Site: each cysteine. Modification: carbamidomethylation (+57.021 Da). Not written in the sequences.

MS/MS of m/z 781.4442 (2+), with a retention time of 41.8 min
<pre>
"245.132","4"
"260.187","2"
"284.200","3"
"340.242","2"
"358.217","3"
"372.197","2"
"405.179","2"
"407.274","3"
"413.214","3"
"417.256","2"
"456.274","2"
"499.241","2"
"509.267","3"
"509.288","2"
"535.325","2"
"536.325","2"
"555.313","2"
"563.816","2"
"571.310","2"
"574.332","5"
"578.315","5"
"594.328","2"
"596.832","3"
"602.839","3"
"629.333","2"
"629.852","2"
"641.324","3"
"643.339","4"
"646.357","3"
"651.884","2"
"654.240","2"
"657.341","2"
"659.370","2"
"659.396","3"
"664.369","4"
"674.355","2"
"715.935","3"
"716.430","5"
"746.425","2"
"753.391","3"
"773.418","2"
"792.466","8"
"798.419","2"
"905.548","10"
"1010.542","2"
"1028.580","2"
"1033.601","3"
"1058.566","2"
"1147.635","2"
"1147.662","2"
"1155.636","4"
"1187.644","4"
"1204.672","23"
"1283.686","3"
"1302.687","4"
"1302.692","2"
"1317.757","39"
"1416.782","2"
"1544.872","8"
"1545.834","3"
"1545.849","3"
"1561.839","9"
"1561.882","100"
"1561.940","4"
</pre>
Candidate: MLLGNQLKEQFLK [confident]
PTMs: none; Formula: C71H120N18O19S; Precursor error: +2.6 ppm; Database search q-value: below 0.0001; Order not shown by the fragments: L12-K13
Fragment assignments:
245.132 → b(2)
284.200 → internal LLG
358.217 → b(3)
405.179 → internal EQF
413.214 → internal LGNQ
535.325 → y(4)
574.332 → y(9)^2+
578.315 → b(10)^2+
594.328 → y(10)-NH3^2+
602.839 → y(10)^2+
643.339 → b(11)-NH3^2+
646.357 → y(5)-H2O
657.341 → b(6)
664.369 → y(5)
715.935 → y(12)^2+
716.430 → y(12)^2+ M+1
753.391 → b(7)-NH3
792.466 → y(6)
905.548 → y(7)
1010.542 → b(9)-NH3
1033.601 → y(8)
1147.635 → y(9)
1155.636 → b(10)
1187.644 → y(10)-NH3
1204.672 → y(10)
1302.687 → b(11)
1317.757 → y(11)
1561.882 → parent

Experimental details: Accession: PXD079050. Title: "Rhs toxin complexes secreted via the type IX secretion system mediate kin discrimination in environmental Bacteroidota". The sample under study is from Chryseobacterium nematophagum. Sample conditions: material: culture supernatant (secreted proteins); time: overnight culture; extract: TCA precipitation. Digestion of the proteins employed trypsin. Data acquired on timsTOF HT.